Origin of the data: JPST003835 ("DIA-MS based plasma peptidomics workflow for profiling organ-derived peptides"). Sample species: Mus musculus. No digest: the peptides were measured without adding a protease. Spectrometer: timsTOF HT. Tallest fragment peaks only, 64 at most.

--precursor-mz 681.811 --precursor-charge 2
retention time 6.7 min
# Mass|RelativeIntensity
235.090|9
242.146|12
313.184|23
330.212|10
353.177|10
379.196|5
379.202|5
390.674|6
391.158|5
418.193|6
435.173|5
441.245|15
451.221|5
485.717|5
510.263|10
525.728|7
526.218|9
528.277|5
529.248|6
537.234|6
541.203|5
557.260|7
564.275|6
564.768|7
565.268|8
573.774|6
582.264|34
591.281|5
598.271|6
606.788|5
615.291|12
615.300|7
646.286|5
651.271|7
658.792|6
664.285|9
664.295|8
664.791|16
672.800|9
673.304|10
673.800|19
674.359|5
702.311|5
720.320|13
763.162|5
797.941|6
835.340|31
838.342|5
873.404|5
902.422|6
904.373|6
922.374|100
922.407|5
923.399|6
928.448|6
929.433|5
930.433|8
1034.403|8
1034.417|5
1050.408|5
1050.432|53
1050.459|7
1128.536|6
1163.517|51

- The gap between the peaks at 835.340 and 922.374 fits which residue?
  Subtraction gives 87.034, which matches the residue mass of serine (S) (87.032).

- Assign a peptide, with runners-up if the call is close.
  AQLQSDEREATD (confidence 99%)

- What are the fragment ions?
  y(2): 235.090
y(4): 435.173
y(5): 591.281
y(6): 720.320
y(7): 835.340
y(8): 922.374
y(9): 1050.432
y(9)++: 525.728
y(10): 1163.517
y(10)++: 582.264
y(11)++: 646.286
b(3): 313.184
b(4): 441.245
b(5): 528.277
b(8): 928.448
b(9)++: 529.248
b(10): 1128.536
b(10)++: 564.768
b(11)++: 615.291
y(6)-H2O: 702.311
y(8)-H2O: 904.373
b(5)-H2O: 510.263
prec-H2O++: 672.800
prec-NH3++: 673.304
b(10)++ isotope: 565.268

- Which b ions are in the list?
  b3, b4, b5, b8, b9, b10 and b11.